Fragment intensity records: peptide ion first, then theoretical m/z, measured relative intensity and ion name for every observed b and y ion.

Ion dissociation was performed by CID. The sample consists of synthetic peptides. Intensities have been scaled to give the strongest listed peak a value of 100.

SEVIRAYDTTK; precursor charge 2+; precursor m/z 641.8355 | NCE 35
217.082(4) = b2
248.160(6) = y2
316.150(4) = b3
349.208(45) = y3
349.671(4) = y6++
427.722(1) = y7++
464.235(5) = y4
484.264(4) = y8++
518.259(2) = b9++
533.798(30) = y9++
568.783(3) = b10++
585.336(8) = b5
598.320(6) = y10++
627.298(5) = y5
656.373(4) = b6
698.336(7) = y6
819.436(11) = b7
854.437(5) = y7
934.463(100) = b8
967.521(3) = y8
1035.510(14) = b9
1066.589(3) = y9
1136.558(18) = b10

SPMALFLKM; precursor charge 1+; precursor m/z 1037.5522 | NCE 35
316.133(2) = b3
387.170(13) = b4
391.237(3) = y3
500.254(32) = b5
538.306(14) = y4
647.322(91) = b6
651.390(8) = y5
722.427(16) = y6
760.406(100) = b7
853.467(10) = y7
888.501(49) = b8
950.520(2) = y8

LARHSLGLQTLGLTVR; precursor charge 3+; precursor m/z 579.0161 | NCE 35
171.118(2) = b3++
175.119(3) = y1
185.128(1) = b2
244.663(2) = y4++
274.187(4) = y2
283.164(1) = b5++
329.716(2) = y6++
339.706(6) = b6++
341.230(3) = b3
368.217(9) = b7++
375.235(14) = y3
380.240(2) = y7++
424.759(28) = b8++
444.269(4) = y8++
478.288(8) = b4
488.319(71) = y4
500.811(8) = y9++
529.322(9) = y10++
539.312(58) = b10++
545.341(100) = y5
565.320(12) = b5
595.854(54) = b11++
624.365(30) = b12++
629.380(3) = y12++
658.425(34) = y6
678.405(9) = b6
680.907(13) = b13++
697.909(5) = y13++
731.430(7) = b14++
735.426(9) = b7
759.472(52) = y7
775.960(8) = y14++
780.965(6) = b15++
811.478(8) = y15++
848.510(17) = b8
887.531(14) = y8
976.569(3) = b9
1000.615(1) = y9
1057.636(3) = y10

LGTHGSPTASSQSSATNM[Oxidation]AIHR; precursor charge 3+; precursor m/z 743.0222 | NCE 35
233.624(2) = b5++
277.140(2) = b6++
312.178(31) = y2
376.190(4) = b8++
379.192(4) = y6++
409.219(18) = b4
411.709(2) = b9++
425.262(9) = y3
429.716(9) = y7++
455.225(4) = b10++
465.235(11) = y8++
466.241(13) = b5
496.299(22) = y4
498.741(11) = b11++
508.751(9) = y9++
552.267(16) = y10++
553.273(40) = b6
562.770(18) = b12++
606.286(18) = b13++
616.296(9) = y11++
643.334(11) = y5
649.802(18) = b14++
650.326(18) = b7
659.812(18) = y12++
685.321(18) = b15++
703.328(31) = y13++
735.845(16) = b16++
751.373(4) = b8
757.377(20) = y6
789.370(7) = y15++
822.410(18) = b9
837.897(78) = y16++
858.425(44) = y7
866.384(16) = b18++
881.413(27) = y17++
901.902(18) = b19++
909.442(24) = b10
909.924(100) = y18++
929.462(33) = y8
958.444(16) = b20++
978.453(20) = y19++
996.474(13) = b11
1016.494(27) = y9
1026.974(42) = b21++
1057.488(2) = y21++
1103.526(22) = y10
1124.533(13) = b12
1211.565(4) = b13
1231.585(7) = y11
1318.617(2) = y12
1369.634(2) = b15

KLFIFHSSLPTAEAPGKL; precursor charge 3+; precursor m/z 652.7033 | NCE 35
242.186(2) = b2
260.197(2) = y2
317.218(1) = y3
389.255(2) = b3
393.737(7) = b6++
414.271(31) = y4
437.253(9) = b7++
442.248(59) = y9++
480.769(14) = b8++
485.308(23) = y5
498.790(6) = y10++
502.339(4) = b4
537.311(86) = b9++
585.822(10) = y12++
614.351(12) = y6
636.361(11) = b11++
671.880(12) = b12++
685.388(17) = y7
727.886(14) = y14++
736.401(27) = b13++
771.919(37) = b14++
784.428(4) = y15++
786.466(22) = b6
820.446(5) = b15++
848.956(26) = b16++
857.962(38) = y16++
873.498(2) = b7
883.488(100) = y9
913.004(9) = b17++
914.504(71) = y17++
960.530(6) = b8
996.572(6) = y10
1073.614(40) = b9
1083.604(6) = y11
1170.667(6) = b10

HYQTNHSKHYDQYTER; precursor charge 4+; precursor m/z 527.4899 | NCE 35
175.119(7) = y1
284.640(3) = y4++
301.130(12) = b2
304.162(5) = y2
348.669(2) = y5++
378.513(1) = b9+++
391.172(10) = b6++
405.209(27) = y3
406.183(7) = y6++
429.188(2) = b3
432.867(14) = b10+++
434.688(6) = b7++
471.209(100) = b11+++
487.714(9) = y7++
488.560(23) = y11+++
498.736(12) = b8++
513.896(8) = b12+++
530.236(1) = b4
556.244(21) = y8++
560.257(3) = y13+++
567.265(3) = b9++
568.273(46) = y4
601.933(4) = b14+++
602.943(7) = y14+++
620.291(5) = y9++
644.279(10) = b5
644.947(20) = b15+++
648.797(6) = b10++
657.298(54) = y15+++
663.807(25) = y10++
696.331(45) = y5
706.311(5) = b11++
732.337(13) = y11++
770.340(5) = b12++
781.338(2) = b6
789.358(2) = y12++
811.358(15) = y6
839.882(3) = y13++
974.421(5) = y7
1111.480(2) = y8

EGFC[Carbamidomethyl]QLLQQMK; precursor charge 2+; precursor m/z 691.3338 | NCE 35
278.153(20) = y2
334.140(4) = b3
406.212(42) = y3
494.170(7) = b4
524.768(27) = y8++
534.270(100) = y4
598.302(22) = y9++
622.229(7) = b5
626.812(9) = y10++
647.354(100) = y5
735.313(11) = b6
760.439(51) = y6
848.397(24) = b7
888.497(33) = y7
976.456(17) = b8
1048.528(16) = y8
1104.514(12) = b9
1235.555(27) = b10
1252.618(3) = y10

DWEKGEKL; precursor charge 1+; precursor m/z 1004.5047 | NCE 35
302.114(5) = b2
431.156(16) = b3
446.261(9) = y4
559.251(6) = b4
574.356(32) = y5
616.273(14) = b5
703.398(11) = y6
745.315(80) = b6
873.410(80) = b7
889.478(100) = y7

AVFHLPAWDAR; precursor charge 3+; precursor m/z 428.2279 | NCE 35
171.113(5) = b2
246.156(8) = y2
274.135(9) = y4++
284.666(2) = b5++
333.192(2) = b6++
358.180(6) = y6++
361.183(12) = y3
368.711(8) = b7++
461.750(7) = b8++
483.251(1) = y8++
519.264(9) = b9++
547.262(13) = y4
556.785(100) = y9++
568.324(4) = b5
606.320(2) = y10++
618.299(3) = y5
715.352(3) = y6
736.414(8) = b7
828.436(1) = y7

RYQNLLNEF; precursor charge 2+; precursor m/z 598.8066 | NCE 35
295.129(6) = y2
394.724(2) = b6++
409.172(19) = y3
448.230(6) = b3
451.746(5) = b7++
516.267(100) = b8++
522.256(13) = y4
562.273(6) = b4
635.340(3) = y5
675.357(27) = b5
749.383(3) = y6
788.441(54) = b6
902.484(22) = b7
1031.527(15) = b8

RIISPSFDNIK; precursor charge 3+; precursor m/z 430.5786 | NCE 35
318.671(29) = y5++
327.700(43) = b6++
383.277(43) = b3
410.714(57) = y7++
470.309(100) = b4
489.267(29) = y4
636.335(57) = y5

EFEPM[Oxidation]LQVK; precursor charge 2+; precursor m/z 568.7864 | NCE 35
246.181(6) = y2
277.118(2) = b2
366.210(100) = y6++
374.240(10) = y3
406.161(6) = b3
430.731(6) = y7++
487.324(6) = y4
634.359(2) = y5
731.412(60) = y6
860.455(8) = y7
990.460(2) = b8

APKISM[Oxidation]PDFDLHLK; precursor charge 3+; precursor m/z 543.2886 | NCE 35
169.097(5) = b2
199.132(2) = y3++
255.674(22) = y4++
260.197(10) = y2
297.192(7) = b3
313.187(12) = y5++
322.675(25) = b6++
371.202(7) = b7++
386.721(39) = y6++
397.256(17) = y3
410.276(8) = b4
428.715(47) = b8++
444.235(17) = y7++
492.761(100) = y8++
497.308(12) = b5
502.250(7) = b9++
510.340(25) = y4
559.763(7) = b10++
566.279(12) = y9++
609.795(5) = y10++
616.305(5) = b11++
625.367(34) = y5
644.344(78) = b6
666.337(17) = y11++
684.834(42) = b12++
730.384(49) = y12++
741.396(36) = b7
772.435(56) = y6
778.911(14) = y13++
856.423(15) = b8
887.462(10) = y7
984.515(64) = y8
1118.519(2) = b10

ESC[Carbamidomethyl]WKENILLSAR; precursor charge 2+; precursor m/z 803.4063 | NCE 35
246.156(2) = y2
333.188(19) = y3
377.113(8) = b3
446.272(23) = y4
522.314(6) = y9++
559.356(38) = y5
563.192(4) = b4
615.354(13) = y10++
672.440(16) = y6
691.287(3) = b5
695.369(42) = y11++
738.885(53) = y12++
786.483(55) = y7
820.329(5) = b6
915.526(100) = y8
934.372(3) = b7
1043.621(57) = y9
1047.456(7) = b8
1160.541(7) = b9
1229.700(22) = y10
1273.625(8) = b10
1360.657(1) = b11
1431.694(2) = b12